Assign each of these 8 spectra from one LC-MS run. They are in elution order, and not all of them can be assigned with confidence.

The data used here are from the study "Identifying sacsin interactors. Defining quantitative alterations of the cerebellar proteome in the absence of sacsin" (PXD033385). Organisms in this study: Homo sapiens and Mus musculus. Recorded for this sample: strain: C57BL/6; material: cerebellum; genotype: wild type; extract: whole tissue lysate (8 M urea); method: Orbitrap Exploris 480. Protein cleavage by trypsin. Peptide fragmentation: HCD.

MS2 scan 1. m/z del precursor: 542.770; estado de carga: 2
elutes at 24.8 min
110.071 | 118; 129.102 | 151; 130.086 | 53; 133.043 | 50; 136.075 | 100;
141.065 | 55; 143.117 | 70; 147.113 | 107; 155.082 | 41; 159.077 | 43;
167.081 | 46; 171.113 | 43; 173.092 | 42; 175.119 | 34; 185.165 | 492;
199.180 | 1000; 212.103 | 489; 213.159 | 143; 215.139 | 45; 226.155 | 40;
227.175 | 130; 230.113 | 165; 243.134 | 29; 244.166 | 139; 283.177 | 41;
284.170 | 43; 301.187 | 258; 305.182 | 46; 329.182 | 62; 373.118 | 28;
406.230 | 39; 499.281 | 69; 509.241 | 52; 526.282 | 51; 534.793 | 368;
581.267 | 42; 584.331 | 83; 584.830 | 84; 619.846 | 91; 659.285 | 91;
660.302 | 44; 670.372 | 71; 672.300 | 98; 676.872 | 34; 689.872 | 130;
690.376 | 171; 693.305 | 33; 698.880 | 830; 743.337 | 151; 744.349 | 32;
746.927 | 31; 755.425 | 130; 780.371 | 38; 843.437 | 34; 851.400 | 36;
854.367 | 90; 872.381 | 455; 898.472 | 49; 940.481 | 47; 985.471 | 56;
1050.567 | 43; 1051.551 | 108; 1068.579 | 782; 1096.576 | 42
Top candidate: VIEAYCTSAK
Match probability: 0.99
Calculated mass: 1083.5270 Da
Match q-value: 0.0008
Order not shown by the fragments: S8-A9
Labelled peaks: 147.11 y_1; 305.18 y_3; 406.23 y_4; 509.24 y_5; 672.30 y_6; 743.34 y_7; 872.38 y_8; 985.47 y_9; 213.16 b_2; 780.37 b_7; 129.10 y_1-H2O; 130.09 y_1-NH3; 854.37 y_8-H2O; 185.17 a_2; 136.08 imm Y

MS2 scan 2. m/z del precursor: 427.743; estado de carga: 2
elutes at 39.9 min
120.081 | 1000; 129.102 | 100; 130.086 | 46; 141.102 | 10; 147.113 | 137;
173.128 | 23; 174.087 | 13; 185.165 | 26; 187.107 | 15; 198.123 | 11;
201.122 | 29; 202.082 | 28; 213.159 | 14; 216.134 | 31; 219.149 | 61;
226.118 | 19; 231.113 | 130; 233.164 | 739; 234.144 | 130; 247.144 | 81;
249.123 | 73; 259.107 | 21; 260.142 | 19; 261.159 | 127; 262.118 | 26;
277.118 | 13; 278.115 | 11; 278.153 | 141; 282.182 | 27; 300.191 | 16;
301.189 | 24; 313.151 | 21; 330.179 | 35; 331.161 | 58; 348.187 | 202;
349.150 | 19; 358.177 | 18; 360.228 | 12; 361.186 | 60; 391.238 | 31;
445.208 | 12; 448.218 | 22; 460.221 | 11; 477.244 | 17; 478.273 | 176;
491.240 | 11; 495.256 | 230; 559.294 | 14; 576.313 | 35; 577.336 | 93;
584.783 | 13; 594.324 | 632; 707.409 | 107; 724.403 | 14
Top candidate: FLVFNSK
Match probability: 0.85
Alternative assignments: FIVFNSK (0.15)
Calculated mass: 853.4698 Da
Order not shown by the fragments: none
Labelled peaks for the first candidate: 147.11 y_1; 234.14 y_2; 348.19 y_3; 495.26 y_4; 594.32 y_5; 707.41 y_6; 261.16 b_2; 360.23 b_3; 129.10 y_1-H2O; 130.09 y_1-NH3; 216.13 y_2-H2O; 330.18 y_3-H2O; 331.16 y_3-NH3; 477.24 y_4-H2O; 576.31 y_5-H2O; 233.16 a_2; 174.09 int. NS-CO; 185.17 int. LV-CO; 202.08 int. NS; 213.16 int. LV; 219.15 int. VF-CO; 247.14 int. VF; 262.12 int. FN; 349.15 int. FNS; 361.19 int. VFN; 448.22 int. VFNS; 120.08 imm F

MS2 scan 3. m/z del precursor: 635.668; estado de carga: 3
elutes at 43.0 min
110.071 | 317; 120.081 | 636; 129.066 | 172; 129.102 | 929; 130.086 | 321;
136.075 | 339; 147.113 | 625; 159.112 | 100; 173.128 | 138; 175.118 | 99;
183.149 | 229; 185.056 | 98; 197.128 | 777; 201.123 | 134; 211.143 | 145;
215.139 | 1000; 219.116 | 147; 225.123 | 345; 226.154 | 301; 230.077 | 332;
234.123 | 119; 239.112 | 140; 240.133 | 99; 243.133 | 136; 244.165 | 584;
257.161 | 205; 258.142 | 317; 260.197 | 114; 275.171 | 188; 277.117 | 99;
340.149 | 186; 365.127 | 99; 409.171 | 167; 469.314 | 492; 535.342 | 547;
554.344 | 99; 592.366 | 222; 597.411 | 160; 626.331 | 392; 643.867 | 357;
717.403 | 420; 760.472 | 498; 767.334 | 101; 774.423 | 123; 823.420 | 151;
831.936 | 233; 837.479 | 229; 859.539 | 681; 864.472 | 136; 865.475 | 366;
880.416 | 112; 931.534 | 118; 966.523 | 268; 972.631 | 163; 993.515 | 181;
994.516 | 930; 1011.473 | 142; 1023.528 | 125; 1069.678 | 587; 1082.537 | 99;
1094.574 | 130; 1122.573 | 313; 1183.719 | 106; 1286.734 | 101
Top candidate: ELDNFCNPIVYKPKPK
Match probability: 0.99
Calculated mass: 1903.9866 Da
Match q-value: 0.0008
From protein: Heat shock 70 kDa protein 4L (Hspa4l, P48722)
Order not shown by the fragments: E1-L2, P13-K14
Labelled peaks: 147.11 y_1; 244.17 y_2; 469.31 y_4; 597.41 y_5; 760.47 y_6; 859.54 y_7; 972.63 y_8; 1069.68 y_9; 535.34 y_9²⁺; 1183.72 y_10; 592.37 y_10²⁺; 1286.73 y_11; 643.87 y_11²⁺; 717.40 y_12²⁺; 774.42 y_13²⁺; 831.94 y_14²⁺; 243.13 b_2; 129.10 y_1-H2O; 130.09 y_1-NH3; 226.15 y_2-H2O; 823.42 y_14-NH3²⁺; 225.12 b_2-H2O; 340.15 b_3-H2O; 215.14 a_2; 183.15 int. PI-CO; 211.14 int. PI; 230.08 int. DN; 365.13 int. NFC; 120.08 imm F; 136.08 imm Y

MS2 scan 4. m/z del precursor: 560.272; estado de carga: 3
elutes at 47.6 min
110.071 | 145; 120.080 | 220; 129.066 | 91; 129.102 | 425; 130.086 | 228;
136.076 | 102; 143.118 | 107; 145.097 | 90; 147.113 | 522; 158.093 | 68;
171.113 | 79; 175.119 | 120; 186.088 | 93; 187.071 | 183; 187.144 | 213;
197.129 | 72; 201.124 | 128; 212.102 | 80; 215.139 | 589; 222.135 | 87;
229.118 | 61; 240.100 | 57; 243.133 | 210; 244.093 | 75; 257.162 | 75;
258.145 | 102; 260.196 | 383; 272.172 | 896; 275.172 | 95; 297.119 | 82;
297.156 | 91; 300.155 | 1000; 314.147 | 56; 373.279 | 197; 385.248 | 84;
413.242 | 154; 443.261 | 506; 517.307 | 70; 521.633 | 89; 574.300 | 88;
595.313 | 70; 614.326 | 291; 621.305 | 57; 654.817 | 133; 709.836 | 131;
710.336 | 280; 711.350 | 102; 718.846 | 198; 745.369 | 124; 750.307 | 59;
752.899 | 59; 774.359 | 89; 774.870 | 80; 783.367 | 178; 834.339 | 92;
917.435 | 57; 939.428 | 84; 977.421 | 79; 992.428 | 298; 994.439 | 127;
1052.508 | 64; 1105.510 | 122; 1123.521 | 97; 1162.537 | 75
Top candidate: LEQGQAIDDLMPAQK + a sodium ion in place of a proton (+21.982 Da) (site open)
Match probability: 0.90
Labelled peaks: 147.11 y_1; 275.17 y_2; 443.26 y_4; 222.14 y_4²⁺; 574.30 y_5; 939.43 y_8; 1052.51 y_9; 654.82 y_12²⁺; 718.85 y_13²⁺; 783.37 y_14²⁺; 243.13 b_2; 992.43 b_9; 1105.51 b_10; 129.10 y_1-H2O; 130.09 y_1-NH3; 257.16 y_2-H2O; 258.15 y_2-NH3; 709.84 y_13-H2O²⁺; 710.34 y_13-NH3²⁺; 774.36 y_14-H2O²⁺; 215.14 a_2; 297.16 int. PAQ; 300.16 int. AID; 314.15 int. QGQ

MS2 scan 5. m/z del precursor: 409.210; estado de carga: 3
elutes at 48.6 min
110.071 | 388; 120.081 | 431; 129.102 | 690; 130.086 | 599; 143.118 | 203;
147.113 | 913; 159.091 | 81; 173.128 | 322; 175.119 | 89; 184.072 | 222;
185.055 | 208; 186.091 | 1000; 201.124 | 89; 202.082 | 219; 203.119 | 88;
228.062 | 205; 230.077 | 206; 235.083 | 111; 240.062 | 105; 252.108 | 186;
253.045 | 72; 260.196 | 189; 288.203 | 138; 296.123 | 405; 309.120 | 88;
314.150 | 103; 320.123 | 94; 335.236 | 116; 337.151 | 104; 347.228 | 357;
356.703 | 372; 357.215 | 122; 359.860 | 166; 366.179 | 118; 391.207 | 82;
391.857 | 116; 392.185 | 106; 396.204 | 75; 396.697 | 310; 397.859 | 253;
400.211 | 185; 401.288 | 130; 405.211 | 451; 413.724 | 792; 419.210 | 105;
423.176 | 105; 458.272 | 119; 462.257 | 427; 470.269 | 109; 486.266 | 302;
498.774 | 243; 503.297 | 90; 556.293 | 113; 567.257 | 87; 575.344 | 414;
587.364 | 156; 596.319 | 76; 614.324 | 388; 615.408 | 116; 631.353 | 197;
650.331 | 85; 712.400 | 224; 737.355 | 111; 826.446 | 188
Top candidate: NDGLNHLDSLK
Match probability: 0.99
Calculated mass: 1224.6099 Da
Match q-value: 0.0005
Peptide ends: one end was not made by the enzyme
Order not shown by the fragments: none
Labelled peaks: 147.11 y_1; 260.20 y_2; 347.23 y_3; 462.26 y_4; 575.34 y_5; 712.40 y_6; 356.70 y_6²⁺; 826.45 y_7; 413.72 y_7²⁺; 470.27 y_8²⁺; 498.77 y_9²⁺; 556.29 y_10²⁺; 230.08 b_2; 129.10 y_1-H2O; 130.09 y_1-NH3; 405.21 y_7-NH3²⁺; 202.08 a_2; 173.13 int. SL-CO; 201.12 int. SL; 252.11 int. NH; 366.18 int. HLD; 110.07 imm H

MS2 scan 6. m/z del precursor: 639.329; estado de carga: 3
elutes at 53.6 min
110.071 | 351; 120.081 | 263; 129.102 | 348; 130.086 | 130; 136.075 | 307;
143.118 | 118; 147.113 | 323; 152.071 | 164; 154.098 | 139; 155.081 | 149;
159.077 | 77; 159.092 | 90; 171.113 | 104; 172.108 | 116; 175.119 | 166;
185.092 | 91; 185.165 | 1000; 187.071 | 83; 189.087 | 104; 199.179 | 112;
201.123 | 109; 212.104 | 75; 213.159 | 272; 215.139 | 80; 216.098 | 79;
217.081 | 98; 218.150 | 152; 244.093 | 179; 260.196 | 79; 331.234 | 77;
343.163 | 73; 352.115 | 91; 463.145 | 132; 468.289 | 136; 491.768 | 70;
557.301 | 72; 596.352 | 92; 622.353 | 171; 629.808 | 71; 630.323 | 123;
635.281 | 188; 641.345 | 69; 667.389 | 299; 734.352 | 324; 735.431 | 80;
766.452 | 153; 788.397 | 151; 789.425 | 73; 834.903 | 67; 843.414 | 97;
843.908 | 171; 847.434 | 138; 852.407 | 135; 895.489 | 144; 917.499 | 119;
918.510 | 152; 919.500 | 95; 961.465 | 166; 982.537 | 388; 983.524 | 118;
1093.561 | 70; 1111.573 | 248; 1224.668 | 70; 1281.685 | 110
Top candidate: not identified

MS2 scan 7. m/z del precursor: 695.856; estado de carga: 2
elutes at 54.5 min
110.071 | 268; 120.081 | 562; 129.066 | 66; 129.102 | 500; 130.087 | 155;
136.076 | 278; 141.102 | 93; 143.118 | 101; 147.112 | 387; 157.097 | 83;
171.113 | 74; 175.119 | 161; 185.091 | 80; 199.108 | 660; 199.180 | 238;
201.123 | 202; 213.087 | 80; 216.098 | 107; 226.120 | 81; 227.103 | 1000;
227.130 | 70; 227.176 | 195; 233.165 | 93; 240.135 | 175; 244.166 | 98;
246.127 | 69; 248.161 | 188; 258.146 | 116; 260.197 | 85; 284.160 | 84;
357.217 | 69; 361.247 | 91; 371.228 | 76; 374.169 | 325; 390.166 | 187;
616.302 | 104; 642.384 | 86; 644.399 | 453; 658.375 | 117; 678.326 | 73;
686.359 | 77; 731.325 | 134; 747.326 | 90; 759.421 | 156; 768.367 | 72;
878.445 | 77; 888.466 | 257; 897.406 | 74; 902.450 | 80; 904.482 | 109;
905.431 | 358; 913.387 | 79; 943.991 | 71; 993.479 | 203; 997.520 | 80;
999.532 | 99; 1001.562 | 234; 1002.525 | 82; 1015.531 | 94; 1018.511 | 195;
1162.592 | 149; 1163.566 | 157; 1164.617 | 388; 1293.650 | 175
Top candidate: not identified

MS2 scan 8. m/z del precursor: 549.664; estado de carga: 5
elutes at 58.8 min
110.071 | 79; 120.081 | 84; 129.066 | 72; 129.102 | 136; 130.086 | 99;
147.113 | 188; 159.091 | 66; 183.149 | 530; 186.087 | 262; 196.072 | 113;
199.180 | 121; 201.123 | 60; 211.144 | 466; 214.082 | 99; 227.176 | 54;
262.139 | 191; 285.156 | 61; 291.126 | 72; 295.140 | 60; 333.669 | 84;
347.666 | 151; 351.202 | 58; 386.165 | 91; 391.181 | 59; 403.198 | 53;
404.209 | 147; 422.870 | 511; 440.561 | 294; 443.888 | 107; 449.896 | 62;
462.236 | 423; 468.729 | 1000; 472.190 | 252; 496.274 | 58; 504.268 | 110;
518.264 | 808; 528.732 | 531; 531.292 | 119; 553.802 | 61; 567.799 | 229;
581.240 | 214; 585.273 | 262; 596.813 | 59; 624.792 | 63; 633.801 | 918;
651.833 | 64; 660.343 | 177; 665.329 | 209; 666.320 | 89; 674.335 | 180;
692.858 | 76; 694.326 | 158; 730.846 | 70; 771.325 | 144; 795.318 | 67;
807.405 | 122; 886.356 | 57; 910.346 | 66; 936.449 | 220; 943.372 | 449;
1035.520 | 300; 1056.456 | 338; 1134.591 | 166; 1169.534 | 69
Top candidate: DGRDHIIEVVGS[-18.0106]SMPLIGDHQDEDK
Match probability: 0.45
Alternative assignments: DGRDHIIEVVGSS[-18.0106]MPLIGDHQDEDK (0.45)
Labelled peaks for the first candidate: 147.11 y_1; 262.14 y_2; 391.18 y_3; 771.33 y_6; 386.17 y_6²⁺; 886.36 y_7; 943.37 y_8; 472.19 y_8²⁺; 1056.46 y_9; 528.73 y_9²⁺; 1169.53 y_10; 585.27 y_10²⁺; 633.80 y_11²⁺; 422.87 y_11³⁺; 581.24 b_5; 291.13 b_5²⁺; 694.33 b_6; 347.67 b_6²⁺; 807.41 b_7; 404.21 b_7²⁺; 936.45 b_8; 468.73 b_8²⁺; 1035.52 b_9; 518.26 b_9²⁺; 1134.59 b_10; 567.80 b_10²⁺; 674.34 b_13²⁺; 449.90 b_13³⁺; 129.10 y_1-H2O; 130.09 y_1-NH3; 624.79 y_11-H2O²⁺; 214.08 b_4-NH3²⁺; 665.33 b_13-H2O²⁺; 730.85 b_14-H2O²⁺; 183.15 int. PL-CO; 199.18 int. II-CO; 211.14 int. PL; 227.18 int. II; 496.27 int. PLIGD; 110.07 imm H